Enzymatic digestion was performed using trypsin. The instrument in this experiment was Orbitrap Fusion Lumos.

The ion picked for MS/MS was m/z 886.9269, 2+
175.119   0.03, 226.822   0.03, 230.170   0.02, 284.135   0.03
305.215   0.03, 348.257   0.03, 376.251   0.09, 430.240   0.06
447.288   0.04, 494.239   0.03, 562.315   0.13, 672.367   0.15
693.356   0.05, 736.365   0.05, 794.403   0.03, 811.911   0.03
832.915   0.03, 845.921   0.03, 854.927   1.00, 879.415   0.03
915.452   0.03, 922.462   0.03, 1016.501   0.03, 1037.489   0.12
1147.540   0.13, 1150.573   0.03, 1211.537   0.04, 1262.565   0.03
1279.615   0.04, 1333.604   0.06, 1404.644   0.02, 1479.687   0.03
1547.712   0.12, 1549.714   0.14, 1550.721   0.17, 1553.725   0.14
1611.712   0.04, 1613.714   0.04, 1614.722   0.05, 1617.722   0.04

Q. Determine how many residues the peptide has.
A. It contains 14 residues.

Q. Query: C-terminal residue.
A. Arginine (R)

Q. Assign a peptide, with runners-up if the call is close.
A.
- [TMTpro]-AADMTGADIEAM[Oxidation]TR, probability 99%

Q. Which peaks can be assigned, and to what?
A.
y1	175.119
cleaved tag	305.215
a1	348.257
b1	376.251
y4-CH4SO	430.240
b2	447.288
y4	494.239
b3	562.315
y6-CH4SO	672.367
b4	693.356
y6	736.365
b5	794.403
p-CH4SO²⁺	854.927
y9-CH4SO	915.452
b7	922.462
y10-CH4SO	1016.501
b8	1037.489
y11-CH4SO	1147.540
b9	1150.573
y11	1211.537
y12-CH4SO	1262.565
b10	1279.615
y13-CH4SO	1333.604
b12-H2O	1479.687

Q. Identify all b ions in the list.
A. b1, b2, b3, b4, b5, b7, b8, b9 and b10.

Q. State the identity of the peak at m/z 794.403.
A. The annotation at m/z 794.403 is b5, which stands for the first 5 residues (AADMT), charge 1+.